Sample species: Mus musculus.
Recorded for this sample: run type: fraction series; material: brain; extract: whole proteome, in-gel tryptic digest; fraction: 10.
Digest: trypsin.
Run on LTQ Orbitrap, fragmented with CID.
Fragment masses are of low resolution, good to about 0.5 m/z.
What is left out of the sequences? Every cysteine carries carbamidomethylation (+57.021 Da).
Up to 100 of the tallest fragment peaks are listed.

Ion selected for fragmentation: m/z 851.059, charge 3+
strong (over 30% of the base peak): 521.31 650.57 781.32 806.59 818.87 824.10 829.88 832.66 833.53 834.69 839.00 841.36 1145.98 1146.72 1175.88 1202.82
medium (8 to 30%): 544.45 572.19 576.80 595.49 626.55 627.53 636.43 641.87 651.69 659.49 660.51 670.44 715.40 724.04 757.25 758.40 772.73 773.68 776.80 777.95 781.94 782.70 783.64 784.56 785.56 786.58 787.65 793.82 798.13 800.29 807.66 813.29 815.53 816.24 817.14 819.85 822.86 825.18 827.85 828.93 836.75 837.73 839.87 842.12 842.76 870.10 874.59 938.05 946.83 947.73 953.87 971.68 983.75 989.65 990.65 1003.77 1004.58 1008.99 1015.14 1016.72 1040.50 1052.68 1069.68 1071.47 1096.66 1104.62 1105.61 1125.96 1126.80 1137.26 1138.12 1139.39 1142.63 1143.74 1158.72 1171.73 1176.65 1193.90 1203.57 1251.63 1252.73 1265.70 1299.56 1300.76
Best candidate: SIVNN(+0.98)GHSFNVEFDDSQDNAVLK selected as M+1 [50%]; alternatively SIVNN(+0.98)GHSFN(+0.98)VEFDDSQDNAVLK [20%]; alternatively SIVN(+0.98)N(+0.98)GHSFNVEFDDSQDNAVLK [5%]
Neutral mass: 2550.155 Da (M+1 peak)
Peak labels under the best match:
544.45 → y5
659.49 → y6
787.65 → y7
874.59 → y8
989.65 → y9
1104.62 → y10
1251.63 → y11
626.55 → y11++
1175.88 → y21++
1071.47 → b10
650.57 → b12++
724.04 → b13++
781.32 → b14++
839.00 → b15++
946.83 → b17++
1096.66 → b20++
1145.98 → b21++
1202.82 → b22++
1105.61 → y10 isotope